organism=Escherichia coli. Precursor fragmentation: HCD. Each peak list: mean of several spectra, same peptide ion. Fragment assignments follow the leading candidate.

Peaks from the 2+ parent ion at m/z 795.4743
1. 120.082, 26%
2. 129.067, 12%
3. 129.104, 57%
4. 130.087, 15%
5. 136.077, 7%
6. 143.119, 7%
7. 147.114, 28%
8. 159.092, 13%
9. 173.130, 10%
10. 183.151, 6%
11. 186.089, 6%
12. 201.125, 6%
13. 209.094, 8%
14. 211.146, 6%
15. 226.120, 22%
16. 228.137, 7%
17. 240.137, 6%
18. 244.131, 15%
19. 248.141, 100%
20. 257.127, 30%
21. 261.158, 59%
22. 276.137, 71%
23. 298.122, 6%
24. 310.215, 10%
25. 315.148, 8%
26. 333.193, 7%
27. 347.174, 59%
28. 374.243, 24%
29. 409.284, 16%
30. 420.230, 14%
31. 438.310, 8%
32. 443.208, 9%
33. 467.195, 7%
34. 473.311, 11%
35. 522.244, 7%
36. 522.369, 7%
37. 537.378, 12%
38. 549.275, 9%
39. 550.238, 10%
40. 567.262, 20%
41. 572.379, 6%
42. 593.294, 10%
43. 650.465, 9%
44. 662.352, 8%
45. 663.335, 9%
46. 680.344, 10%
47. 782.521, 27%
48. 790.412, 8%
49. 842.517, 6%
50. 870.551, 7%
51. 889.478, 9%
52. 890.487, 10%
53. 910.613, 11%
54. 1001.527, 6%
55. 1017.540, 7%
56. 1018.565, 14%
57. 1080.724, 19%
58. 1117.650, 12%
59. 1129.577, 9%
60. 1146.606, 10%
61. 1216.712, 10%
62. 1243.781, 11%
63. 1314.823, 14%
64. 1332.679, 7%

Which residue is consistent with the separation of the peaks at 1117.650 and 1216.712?
Delta = 99.062; match: valine (V) (residue mass 99.068).

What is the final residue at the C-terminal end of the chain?
It is lysine (K).

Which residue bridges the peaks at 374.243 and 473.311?
The gap comes to 99.068. The residue that fits is valine (V), residue mass 99.068.

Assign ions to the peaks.
a2 (248.141); b2 (276.137); y2 (261.158); b3 (347.174); y1-H2O (129.104); y1 (147.114); y7 (782.521); imm F (120.082); y3 (374.243); b5 (567.262); y10 (1080.724); internal-PIVV (409.284); y2-NH3 (244.131); y1-NH3 (130.087); y12 (1314.823); b1 (129.067); b10 (1117.650); y11 (1243.781); y8 (910.613); y4 (473.311); internal-PIV (310.215); b11 (1216.712); b6 (680.344); internal-KPIV (438.310); internal-IN (228.137); internal-PIVVI (522.369); imm Y (136.077); internal-PI (211.146); y5 (572.379); internal-PI-CO (183.151)

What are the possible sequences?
{"(+57.02)-AFAYGLKPIVVINK": 0.99}

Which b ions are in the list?
b1, b2, b3, b5, b6, b10 and b11.

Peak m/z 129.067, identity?
The ion b1 gives the peak at m/z 129.067; it corresponds to the first residue (A), charge 1+.

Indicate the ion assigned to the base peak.
That peak, m/z 248.141, is a2: the first 2 residues (AF), charge 1+, minus CO.

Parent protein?
Large ribosomal subunit assembly factor BipA (bipA, P0DTT0), residues 116 to 129.